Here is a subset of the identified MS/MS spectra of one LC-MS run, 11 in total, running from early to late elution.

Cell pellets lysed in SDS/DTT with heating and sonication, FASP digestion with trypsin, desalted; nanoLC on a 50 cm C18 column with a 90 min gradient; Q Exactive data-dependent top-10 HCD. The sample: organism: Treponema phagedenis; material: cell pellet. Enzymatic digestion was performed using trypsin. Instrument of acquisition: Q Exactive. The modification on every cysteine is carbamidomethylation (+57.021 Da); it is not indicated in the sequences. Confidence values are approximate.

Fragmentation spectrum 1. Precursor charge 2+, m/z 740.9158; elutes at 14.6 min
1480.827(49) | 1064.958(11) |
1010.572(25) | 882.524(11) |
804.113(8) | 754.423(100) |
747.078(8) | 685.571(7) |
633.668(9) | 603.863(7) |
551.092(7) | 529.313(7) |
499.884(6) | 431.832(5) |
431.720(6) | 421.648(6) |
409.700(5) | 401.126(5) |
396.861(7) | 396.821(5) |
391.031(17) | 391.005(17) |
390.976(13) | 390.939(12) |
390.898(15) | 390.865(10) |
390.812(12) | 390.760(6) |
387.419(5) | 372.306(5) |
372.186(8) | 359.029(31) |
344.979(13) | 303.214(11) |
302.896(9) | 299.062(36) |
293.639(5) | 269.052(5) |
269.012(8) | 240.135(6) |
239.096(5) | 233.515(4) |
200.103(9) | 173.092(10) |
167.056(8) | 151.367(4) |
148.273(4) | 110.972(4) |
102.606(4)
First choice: TAAQVQKPQPEKR (0.99)
Peak labels: y(6) (754.423); prec (1480.827); y(8) (1010.572); y(2) (303.214); y(7) (882.524); b(2) (173.092); b(4) (372.186); y(4) (529.313)

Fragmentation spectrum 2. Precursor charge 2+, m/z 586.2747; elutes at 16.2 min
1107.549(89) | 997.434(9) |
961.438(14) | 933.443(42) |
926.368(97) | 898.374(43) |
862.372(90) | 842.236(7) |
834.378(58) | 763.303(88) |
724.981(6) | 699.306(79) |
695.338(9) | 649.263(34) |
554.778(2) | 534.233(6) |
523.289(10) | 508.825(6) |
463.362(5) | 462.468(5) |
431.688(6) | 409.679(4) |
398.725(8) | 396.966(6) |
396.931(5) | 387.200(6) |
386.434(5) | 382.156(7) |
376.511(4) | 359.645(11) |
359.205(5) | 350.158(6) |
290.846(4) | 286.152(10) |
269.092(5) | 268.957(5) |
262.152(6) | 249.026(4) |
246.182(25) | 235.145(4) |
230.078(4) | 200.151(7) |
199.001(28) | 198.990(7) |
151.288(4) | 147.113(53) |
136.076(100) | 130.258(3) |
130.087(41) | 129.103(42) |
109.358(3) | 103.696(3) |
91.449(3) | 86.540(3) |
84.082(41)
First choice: RETM(ox)DNYVK (0.99)
Peak labels: imm. Y (136.076); b(7) (926.368); b(7)-CH4SO (862.372); b(6) (763.303); b(6)-CH4SO (699.306); y(1) (147.113); a(7) (898.374); y(1)-H2O (129.103); y(1)-NH3 (130.087); imm. K-NH3 (84.082); b(5) (649.263); y(2) (246.182); b(8)-CH4SO (961.438); b(2) (286.152); y(4) (523.289); y(8)-H2O (997.434); b(6)^2 (382.156); b(4) (534.233); b(3) (387.200); y(4)^2 (262.152); a(3) (359.205); DN internal (230.078)

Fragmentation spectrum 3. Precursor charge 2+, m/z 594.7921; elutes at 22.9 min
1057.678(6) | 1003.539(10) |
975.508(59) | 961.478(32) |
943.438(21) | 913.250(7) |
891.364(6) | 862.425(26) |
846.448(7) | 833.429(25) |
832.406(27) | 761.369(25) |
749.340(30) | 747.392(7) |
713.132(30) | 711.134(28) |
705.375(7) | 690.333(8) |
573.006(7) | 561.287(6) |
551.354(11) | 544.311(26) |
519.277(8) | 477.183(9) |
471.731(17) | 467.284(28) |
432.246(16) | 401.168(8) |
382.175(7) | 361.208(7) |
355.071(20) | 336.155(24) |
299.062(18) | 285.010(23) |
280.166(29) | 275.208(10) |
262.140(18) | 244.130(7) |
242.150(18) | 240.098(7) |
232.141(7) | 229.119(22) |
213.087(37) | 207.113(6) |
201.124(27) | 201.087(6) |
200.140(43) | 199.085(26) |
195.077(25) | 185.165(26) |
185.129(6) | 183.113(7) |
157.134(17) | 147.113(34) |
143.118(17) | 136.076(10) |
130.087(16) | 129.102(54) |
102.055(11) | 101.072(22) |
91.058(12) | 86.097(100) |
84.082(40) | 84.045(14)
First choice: VEQAAEEAVDK (0.99)
Peak labels: y(1)-H2O (129.102); imm. K-NH3 (84.082); y(1) (147.113); y(8) (832.406); a(2) (201.124); y(7) (761.369); imm. Q (101.072); b(2) (229.119); y(9)-NH3 (943.438); y(2) (262.140); y(9)-H2O^2 (471.731); y(1)-NH3 (130.087); y(4) (432.246); imm. E-H2O (84.045); imm. E (102.055); y(6) (690.333); y(2)-H2O (244.130); y(3) (361.208); y(5) (561.287)

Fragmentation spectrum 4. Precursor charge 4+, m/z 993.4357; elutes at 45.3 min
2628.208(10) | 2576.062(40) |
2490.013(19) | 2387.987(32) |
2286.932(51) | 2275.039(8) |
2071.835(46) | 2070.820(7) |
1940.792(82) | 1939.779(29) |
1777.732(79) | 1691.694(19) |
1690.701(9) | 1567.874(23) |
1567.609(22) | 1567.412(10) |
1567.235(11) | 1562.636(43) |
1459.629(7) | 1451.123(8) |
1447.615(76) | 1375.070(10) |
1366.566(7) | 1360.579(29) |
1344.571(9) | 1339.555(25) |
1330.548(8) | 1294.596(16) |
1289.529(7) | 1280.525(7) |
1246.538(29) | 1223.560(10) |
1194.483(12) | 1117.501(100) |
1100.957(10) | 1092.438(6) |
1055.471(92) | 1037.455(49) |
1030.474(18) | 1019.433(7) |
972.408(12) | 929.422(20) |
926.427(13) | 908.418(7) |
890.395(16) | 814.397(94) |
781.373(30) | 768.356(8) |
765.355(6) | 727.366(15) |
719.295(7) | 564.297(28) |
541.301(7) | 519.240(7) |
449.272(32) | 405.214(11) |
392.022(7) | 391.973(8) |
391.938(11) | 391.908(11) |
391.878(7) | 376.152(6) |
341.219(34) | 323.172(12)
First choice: EKFSFESAEPAATSTTSQMYSQDSNESTDSYDSSKK (0.99)
Peak labels: y(10) (1117.501); y(7) (814.397); b(9) (1055.471); y(17) (1940.792); y(16) (1777.732); y(13) (1447.615); y(20) (2286.932); b(9)-H2O (1037.455); y(18) (2071.835); y(14) (1562.636); y(23) (2576.062); y(4) (449.272); y(21) (2387.987); y(12) (1360.579); y(11) (1246.538); y(5) (564.297); y(8) (929.422); y(9) (1030.474); b(12) (1294.596); y(6) (727.366); b(8) (926.427); y(21)^2 (1194.483); b(3) (405.214); b(11) (1223.560); y(15) (1690.701); y(24)-NH3^2 (1330.548); b(6) (768.356); b(8)-H2O (908.418); b(9)-H2O^2 (519.240)

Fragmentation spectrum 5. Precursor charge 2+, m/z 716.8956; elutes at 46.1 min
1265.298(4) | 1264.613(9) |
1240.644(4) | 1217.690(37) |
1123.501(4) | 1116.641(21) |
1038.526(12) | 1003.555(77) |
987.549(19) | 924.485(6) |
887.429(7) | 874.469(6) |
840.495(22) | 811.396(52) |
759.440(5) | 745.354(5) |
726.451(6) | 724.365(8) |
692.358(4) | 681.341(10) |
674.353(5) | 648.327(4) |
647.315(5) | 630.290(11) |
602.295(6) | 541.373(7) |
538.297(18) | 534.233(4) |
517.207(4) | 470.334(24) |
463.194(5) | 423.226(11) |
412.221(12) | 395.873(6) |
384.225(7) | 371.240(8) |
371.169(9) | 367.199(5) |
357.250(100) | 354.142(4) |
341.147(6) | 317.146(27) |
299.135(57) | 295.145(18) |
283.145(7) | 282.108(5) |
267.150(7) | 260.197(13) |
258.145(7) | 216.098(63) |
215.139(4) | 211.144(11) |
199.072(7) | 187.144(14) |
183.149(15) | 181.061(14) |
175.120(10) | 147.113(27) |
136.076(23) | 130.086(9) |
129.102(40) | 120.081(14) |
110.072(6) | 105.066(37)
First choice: SQTIYNNAALPLK (0.99)
Peak labels: y(3) (357.250); y(9) (1003.555); b(2) (216.098); b(3)-H2O (299.135); y(1)-H2O (129.102); y(11) (1217.690); y(1) (147.113); b(3) (317.146); y(4) (470.334); imm. Y (136.076); y(8) (840.495); y(10) (1116.641); LP-CO internal (183.149); TI-CO internal (187.144); y(2) (260.197); b(4)-H2O (412.221); LP internal (211.144); y(1)-NH3 (130.086); NNAA internal (371.169); b(2)-NH3 (199.072); y(5) (541.373); y(7) (726.451); YNNA internal (463.194); TI internal (215.139)

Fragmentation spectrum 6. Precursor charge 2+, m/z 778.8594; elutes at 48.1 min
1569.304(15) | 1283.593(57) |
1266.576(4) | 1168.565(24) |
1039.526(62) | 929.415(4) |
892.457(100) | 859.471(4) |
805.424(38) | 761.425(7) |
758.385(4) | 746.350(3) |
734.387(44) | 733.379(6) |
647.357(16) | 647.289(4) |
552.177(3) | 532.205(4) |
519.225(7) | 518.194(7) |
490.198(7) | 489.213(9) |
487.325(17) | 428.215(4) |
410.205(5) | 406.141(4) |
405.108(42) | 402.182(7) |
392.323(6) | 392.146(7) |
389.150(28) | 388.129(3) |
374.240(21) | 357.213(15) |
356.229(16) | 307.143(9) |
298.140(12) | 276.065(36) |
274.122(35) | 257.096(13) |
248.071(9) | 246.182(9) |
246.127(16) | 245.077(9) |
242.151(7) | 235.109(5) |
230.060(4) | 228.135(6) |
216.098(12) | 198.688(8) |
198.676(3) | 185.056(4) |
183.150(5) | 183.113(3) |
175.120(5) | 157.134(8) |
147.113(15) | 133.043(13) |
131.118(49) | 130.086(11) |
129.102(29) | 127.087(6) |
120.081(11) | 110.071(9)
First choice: LCDEFSASCIQVK (0.99)
Peak labels: y(8) (892.457); y(9) (1039.526); y(11) (1283.593); y(6) (734.387); CDE internal (405.108); y(7) (805.424); CD internal (276.065); b(2) (274.122); y(1)-H2O (129.102); b(3) (389.150); y(10) (1168.565); y(3) (374.240); y(4) (487.325); a(2) (246.127); y(5) (647.357); y(3)-H2O (356.229); y(3)-NH3 (357.213); y(1) (147.113); imm. C(cam) (133.043); imm. F (120.081); y(1)-NH3 (130.086); DE internal (245.077); y(2) (246.182); SC internal (248.071); SCIQ internal (489.213); IQ internal (242.151); DEF internal (392.146); b(4) (518.194); CIQ internal (402.182); a(4) (490.198); QV internal (228.135); FS internal (235.109); SC-H2O internal (230.060); SASC internal (406.141); y(11)-NH3 (1266.576); CDEF internal (552.177)

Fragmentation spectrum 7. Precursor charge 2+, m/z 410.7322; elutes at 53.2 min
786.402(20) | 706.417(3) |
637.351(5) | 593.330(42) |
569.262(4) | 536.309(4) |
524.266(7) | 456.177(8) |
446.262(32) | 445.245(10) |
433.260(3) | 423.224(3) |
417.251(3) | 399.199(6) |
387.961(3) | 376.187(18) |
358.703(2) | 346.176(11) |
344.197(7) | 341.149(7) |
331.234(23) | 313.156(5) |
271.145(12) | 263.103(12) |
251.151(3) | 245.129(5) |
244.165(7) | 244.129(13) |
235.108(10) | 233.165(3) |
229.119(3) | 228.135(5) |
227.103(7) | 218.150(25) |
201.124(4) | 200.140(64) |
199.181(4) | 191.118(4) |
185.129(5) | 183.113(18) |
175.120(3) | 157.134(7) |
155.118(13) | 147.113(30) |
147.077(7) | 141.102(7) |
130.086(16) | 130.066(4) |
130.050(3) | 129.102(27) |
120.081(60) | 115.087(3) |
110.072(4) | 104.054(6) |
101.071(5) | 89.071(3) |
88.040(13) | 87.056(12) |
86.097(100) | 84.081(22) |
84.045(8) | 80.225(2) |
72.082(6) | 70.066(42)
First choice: NLFDLAK (0.99)
Peak labels: imm. L/I (86.097); a(2) (200.140); imm. F (120.081); y(5) (593.330); y(4) (446.262); y(1) (147.113); y(1)-H2O (129.102); y(2) (218.150); y(3) (331.234); imm. K-NH3 (84.081); LFD internal (376.187); y(1)-NH3 (130.086); imm. D (88.040); a(1) (87.056); FD internal (263.103); FD-CO internal (235.108); LA-CO internal (157.134); b(2) (228.135); LA internal (185.129); y(2)-NH3 (201.124); y(6) (706.417); DL internal (229.119)

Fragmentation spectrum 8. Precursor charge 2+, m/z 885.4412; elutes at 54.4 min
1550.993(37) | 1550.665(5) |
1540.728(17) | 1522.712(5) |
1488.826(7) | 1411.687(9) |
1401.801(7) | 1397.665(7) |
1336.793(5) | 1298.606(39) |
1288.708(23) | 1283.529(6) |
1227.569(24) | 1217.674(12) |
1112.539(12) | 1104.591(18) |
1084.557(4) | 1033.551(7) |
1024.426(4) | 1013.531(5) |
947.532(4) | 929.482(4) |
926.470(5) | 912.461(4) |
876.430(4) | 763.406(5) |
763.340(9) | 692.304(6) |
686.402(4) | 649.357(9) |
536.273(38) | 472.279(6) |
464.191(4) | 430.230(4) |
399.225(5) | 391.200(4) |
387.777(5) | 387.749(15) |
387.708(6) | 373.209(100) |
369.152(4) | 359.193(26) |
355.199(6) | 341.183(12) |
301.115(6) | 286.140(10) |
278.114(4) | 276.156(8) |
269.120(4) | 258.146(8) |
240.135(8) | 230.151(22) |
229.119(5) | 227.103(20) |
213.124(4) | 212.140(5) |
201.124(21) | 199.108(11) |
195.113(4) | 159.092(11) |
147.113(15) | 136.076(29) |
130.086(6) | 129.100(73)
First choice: TKELADWYNLYPEK (0.99)
Peak labels: y(3) (373.209); y(10) (1298.606); y(4) (536.273); imm. Y (136.076); b(3) (359.193); y(9) (1227.569); b(2) (230.151); PE internal (227.103); y(12) (1540.728); y(1) (147.113); y(8) (1112.539); b(3)-H2O (341.183); PE-CO internal (199.108); imm. W (159.092); y(11) (1411.687); y(5) (649.357); y(2) (276.156); y(2)-H2O (258.146); b(11) (1397.665); b(4) (472.279); y(1)-NH3 (130.086); y(3)-H2O (355.199); y(6) (763.406); y(12)-H2O (1522.712); b(2)-H2O (212.140); y(7) (926.470); YNL internal (391.200); b(2)-NH3 (213.124); WYN internal (464.191); prec-H2O^2 (876.430); YN internal (278.114)

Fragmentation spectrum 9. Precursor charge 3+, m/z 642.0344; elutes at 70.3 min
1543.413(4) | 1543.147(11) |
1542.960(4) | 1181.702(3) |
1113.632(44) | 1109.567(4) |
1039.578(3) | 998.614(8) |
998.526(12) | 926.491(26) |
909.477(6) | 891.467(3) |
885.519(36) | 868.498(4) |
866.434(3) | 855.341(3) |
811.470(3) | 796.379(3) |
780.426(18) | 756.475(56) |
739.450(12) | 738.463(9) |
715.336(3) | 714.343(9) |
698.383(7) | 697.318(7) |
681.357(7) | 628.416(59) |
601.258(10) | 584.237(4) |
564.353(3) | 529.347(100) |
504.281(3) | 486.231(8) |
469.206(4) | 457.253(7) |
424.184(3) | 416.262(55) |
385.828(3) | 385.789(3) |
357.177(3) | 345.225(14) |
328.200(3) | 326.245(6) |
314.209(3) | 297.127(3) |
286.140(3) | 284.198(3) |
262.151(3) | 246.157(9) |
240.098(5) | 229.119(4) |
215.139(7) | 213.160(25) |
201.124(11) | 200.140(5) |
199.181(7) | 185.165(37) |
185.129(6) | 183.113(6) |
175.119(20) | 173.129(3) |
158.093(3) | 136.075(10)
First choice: VILSGNNLDLEQVIAVAR (0.99)
Peak labels: y(5) (529.347); y(6) (628.416); y(7) (756.475); y(4) (416.262); y(10) (1113.632); a(2) (185.165); y(8) (885.519); b(9) (926.491); b(2) (213.160); y(1) (175.119); y(3) (345.225); y(7)-NH3 (739.450); LS internal (201.124); y(2) (246.157); y(9) (998.614); b(7) (698.383); b(7)-NH3 (681.357); IA internal (185.129); b(3) (326.245); b(9)-NH3 (909.477); LS-H2O internal (183.113); LD internal (229.119); y(8)-NH3 (868.498); LS-CO internal (173.129); VIA internal (284.198); b(10) (1039.578); y(3)-NH3 (328.200); ILS internal (314.209); y(1)-NH3 (158.093); b(8) (811.470); EQV internal (357.177)

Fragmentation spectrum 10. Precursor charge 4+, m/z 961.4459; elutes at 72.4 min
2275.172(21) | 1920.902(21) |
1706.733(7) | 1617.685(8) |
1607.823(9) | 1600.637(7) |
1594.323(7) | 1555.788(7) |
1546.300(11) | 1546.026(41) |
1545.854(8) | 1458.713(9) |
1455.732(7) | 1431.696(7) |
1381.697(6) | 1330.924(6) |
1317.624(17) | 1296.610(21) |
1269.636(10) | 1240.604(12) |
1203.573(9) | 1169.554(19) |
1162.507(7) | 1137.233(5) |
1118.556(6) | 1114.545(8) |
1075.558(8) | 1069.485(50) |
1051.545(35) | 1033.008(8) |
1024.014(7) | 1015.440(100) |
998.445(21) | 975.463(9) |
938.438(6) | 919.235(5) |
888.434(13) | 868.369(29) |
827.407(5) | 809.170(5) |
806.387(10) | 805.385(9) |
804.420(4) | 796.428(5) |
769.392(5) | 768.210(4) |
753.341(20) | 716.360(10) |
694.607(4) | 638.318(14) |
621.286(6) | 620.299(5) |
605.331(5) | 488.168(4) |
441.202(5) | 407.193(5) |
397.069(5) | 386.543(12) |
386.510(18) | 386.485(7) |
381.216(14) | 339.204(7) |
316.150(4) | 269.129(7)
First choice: KDSDLTLDSLDNLNLYKDYPENNFFDDQEFSK (0.90)
Peak labels: y(8) (1015.440); y(7) (868.369); y(6) (753.341); b(12) (1317.624); y(3) (381.216); y(5) (638.318); b(8) (888.434); b(9) (975.463); b(11) (1203.573); y(9) (1162.507); b(18)-NH3^2 (1024.014); y(5)-NH3 (621.286); y(5)-H2O (620.299); YKD internal (407.193); SDL internal (316.150)

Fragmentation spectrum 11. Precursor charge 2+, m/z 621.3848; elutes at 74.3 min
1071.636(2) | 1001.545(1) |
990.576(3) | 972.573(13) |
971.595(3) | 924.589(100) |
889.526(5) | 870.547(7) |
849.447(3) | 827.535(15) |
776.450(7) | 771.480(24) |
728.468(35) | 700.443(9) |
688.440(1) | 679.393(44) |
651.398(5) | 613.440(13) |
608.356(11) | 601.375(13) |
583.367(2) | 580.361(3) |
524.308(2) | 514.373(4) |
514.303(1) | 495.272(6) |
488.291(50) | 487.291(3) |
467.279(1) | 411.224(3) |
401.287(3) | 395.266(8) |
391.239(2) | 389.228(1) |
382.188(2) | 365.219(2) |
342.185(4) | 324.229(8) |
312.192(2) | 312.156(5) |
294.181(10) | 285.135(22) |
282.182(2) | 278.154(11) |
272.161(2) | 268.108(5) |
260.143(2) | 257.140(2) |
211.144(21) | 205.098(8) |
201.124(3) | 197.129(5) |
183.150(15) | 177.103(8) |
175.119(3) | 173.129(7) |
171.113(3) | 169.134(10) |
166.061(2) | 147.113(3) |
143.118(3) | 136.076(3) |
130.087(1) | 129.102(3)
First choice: GFIPVDVLIIR (0.99)
Peak labels: y(8) (924.589); y(6) (728.468); y(7) (827.535); y(5) (613.440); a(2) (177.103); b(2) (205.098); PVD internal (312.156); y(4) (514.373); y(1) (175.119); y(3) (401.287); PVDV internal (411.224); PVDVL internal (524.308); b(5) (514.303)